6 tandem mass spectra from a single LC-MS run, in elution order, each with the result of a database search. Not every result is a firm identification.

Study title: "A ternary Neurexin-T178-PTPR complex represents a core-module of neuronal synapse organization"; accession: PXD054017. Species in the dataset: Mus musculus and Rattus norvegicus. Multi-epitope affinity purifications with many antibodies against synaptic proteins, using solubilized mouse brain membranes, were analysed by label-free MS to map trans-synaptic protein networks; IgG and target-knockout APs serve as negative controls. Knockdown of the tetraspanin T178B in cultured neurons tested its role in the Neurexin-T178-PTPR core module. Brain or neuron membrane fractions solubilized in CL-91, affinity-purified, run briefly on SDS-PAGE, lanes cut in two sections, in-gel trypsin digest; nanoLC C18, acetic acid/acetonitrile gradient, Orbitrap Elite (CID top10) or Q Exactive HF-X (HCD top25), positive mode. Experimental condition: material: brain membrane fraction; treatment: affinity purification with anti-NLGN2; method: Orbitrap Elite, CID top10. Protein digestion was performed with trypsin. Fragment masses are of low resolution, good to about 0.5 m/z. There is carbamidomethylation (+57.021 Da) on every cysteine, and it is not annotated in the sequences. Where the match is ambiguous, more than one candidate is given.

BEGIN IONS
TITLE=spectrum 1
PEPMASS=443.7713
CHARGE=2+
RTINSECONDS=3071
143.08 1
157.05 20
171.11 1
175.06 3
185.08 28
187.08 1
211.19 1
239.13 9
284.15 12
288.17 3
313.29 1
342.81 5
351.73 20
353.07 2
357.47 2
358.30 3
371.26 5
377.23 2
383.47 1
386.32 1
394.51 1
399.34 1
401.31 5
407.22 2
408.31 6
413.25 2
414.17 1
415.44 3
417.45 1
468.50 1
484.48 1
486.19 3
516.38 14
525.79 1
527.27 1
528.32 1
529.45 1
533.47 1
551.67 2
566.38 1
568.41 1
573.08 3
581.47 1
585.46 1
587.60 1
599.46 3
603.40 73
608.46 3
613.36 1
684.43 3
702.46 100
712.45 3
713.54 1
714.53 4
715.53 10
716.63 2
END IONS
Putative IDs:
#1 VALSS(fo)LLR [fairly confident]
Calculated monoisotopic mass: 885.5284 Da
Precursor error: -0.4 ppm
Share of listed intensity explained: 39%
Protein match: Xyloside xylosyltransferase 1 (Xxylt1, Q3U4G3)
Precursor neutral mass: 885.528 Da
Fragment assignments:
y1-H2O	157.05
y1	175.06
b3	284.15
y2	288.17
b4	371.26
y3	401.31
b5	486.19
y4	516.38
b6	599.46
y5	603.40
a7	684.43
b7	712.45
b7 13C	713.54

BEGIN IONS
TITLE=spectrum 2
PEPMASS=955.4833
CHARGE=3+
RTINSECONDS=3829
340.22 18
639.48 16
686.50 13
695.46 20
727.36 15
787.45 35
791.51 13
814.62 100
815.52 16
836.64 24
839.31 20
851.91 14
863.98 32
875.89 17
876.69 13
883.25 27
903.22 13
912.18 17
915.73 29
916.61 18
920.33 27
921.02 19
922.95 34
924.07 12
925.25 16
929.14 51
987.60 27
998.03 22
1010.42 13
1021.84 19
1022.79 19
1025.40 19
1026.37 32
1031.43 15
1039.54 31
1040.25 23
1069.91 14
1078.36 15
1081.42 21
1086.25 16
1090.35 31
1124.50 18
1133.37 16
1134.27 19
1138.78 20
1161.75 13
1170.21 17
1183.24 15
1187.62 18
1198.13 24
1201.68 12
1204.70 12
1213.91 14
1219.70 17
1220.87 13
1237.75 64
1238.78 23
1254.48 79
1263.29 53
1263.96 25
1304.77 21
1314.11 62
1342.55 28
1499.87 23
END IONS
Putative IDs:
#1 EVQLQESGPGLVKPSQSLSLTCSVTGY [leaning]
#2 EVQIQESGPGLVKPSQSLSLTCSVTGY [doubtful]
The sequence fits with Ile and with Leu.
Precursor neutral mass: 2863.428 Da
Fragment assignments (top candidate):
y3	340.22
y6	686.50
y7	787.45
y15(2+) or b7	814.62
y16(2+)	863.98
b17(2+)	883.25
y9	987.60
y20(2+)	1026.37
b20(2+)	1039.54
y21(2+)	1069.91
b21-H2O(2+)	1081.42
b21(2+)	1090.35
y22(2+)	1134.27
b11	1138.78
b22(2+)	1170.21
y11	1187.62
y23(2+)	1198.13
b23-H2O(2+)	1204.70
b23(2+)	1213.91
b12-H2O	1219.70
b12-H2O 13C	1220.87
b12	1237.75
b12 13C	1238.78
b24-H2O(2+) or y24(2+)	1254.48
b24(2+)	1263.29
b25-H2O(2+)	1304.77
b25(2+)	1314.11
b26(2+)	1342.55
y14	1499.87

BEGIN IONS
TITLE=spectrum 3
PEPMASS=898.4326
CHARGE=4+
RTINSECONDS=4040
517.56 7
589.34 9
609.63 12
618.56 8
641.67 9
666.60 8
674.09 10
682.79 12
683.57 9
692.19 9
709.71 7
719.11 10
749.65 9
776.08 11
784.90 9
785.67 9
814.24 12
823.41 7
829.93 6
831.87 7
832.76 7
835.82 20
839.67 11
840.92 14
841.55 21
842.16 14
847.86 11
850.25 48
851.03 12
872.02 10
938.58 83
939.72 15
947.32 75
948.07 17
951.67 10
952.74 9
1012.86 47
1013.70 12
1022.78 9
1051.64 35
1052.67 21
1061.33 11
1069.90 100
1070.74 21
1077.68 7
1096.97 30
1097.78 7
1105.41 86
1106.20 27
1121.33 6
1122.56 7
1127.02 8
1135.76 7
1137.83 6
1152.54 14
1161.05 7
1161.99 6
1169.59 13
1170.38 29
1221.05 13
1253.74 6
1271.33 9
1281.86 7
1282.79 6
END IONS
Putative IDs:
#1 LGGDVSPTQ(deam)IDVSQFGSFKEDTKMSISEGTVSDK [doubtful]
#2 LGGDVSPTQIDVSQFGSFKEDTKMSISEGTVSDK selected as M+1 [doubtful]
#3 LGGDVSPTQIDVSQ(deam)FGSFKEDTKMSISEGTVSDK [doubtful]
The extra dalton could be deamidation or an isotope peak.
Precursor neutral mass: 3589.701 Da
Fragment assignments (top candidate):
y6-NH3	589.34
y14(2+)	749.65
y17(2+)	951.67
y20(2+)	1096.97
b21(2+)	1105.41
y21(2+)	1161.05

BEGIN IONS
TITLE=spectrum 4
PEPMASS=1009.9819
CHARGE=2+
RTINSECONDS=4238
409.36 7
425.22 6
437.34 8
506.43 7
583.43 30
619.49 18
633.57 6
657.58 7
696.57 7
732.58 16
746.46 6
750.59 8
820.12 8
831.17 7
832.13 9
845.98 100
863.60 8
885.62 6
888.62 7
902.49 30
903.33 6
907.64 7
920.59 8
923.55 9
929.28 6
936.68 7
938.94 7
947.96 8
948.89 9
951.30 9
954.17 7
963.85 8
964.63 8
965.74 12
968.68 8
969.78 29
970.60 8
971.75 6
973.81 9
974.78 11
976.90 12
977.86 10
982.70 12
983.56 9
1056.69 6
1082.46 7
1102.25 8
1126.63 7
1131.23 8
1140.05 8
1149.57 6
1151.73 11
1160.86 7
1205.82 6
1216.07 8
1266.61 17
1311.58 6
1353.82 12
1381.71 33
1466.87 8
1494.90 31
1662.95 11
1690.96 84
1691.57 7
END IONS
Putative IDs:
#1 NTLPVLDS(fo)DESYFLYSK [fairly confident]
Calculated monoisotopic mass: 2017.9521 Da
Precursor error: -1.4 ppm
Share of listed intensity explained: 41%
Precursor neutral mass: 2017.949 Da
Fragment assignments:
b4-NH3	409.36
y5	657.58
y14(2+)	845.98
y15(2+)	902.49
y7	907.64
b9-H2O	965.74
y9	1151.73
y10	1266.61
y11	1381.71
y12	1494.90
y14	1690.96

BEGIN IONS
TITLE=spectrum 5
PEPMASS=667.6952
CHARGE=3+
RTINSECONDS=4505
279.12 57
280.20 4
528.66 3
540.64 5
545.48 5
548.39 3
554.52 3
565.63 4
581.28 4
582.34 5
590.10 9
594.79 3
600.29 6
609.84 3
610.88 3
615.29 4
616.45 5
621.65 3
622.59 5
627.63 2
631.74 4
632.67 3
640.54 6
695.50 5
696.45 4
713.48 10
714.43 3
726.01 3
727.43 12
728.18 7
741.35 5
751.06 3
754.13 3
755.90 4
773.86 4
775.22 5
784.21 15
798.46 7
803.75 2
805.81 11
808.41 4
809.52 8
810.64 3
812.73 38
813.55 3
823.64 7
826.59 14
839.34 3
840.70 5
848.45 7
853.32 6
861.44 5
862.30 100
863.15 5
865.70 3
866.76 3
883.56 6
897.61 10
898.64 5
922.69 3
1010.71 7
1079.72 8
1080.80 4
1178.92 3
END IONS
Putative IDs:
#1 ELNNEILGPVVQFLGVPY [confident]
Calculated monoisotopic mass: 2000.0619 Da
Precursor error: +0.9 ppm
Share of listed intensity explained: 61%
Precursor neutral mass: 2000.064 Da
Fragment assignments:
y2	279.12
y5	548.39
b5-H2O	582.34
b11(2+)	590.10
b5	600.29
b6	713.48
b6 13C	714.43
b13(2+)	727.43
b14(2+)	784.21
b7-NH3	809.52
b7-NH3 13C	810.64
b15(2+)	812.73
y7	823.64
b7	826.59
b16(2+)	862.30
b8	883.56
y8	922.69
b10	1079.72
b10 13C	1080.80

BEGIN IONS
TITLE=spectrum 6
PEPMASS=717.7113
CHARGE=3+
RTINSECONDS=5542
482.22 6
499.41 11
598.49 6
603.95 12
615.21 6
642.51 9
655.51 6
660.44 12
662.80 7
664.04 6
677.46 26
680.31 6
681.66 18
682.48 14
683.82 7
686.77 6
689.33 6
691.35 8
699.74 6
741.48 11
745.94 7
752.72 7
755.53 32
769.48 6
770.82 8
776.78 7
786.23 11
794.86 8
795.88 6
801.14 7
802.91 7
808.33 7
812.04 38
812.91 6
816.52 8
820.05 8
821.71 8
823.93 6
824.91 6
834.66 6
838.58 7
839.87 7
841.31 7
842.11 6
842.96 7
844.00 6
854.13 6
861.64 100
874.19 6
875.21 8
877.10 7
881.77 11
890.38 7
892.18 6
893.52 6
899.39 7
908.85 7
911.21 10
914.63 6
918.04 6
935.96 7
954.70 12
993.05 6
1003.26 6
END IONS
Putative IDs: unknown
Precursor neutral mass: 2150.112 Da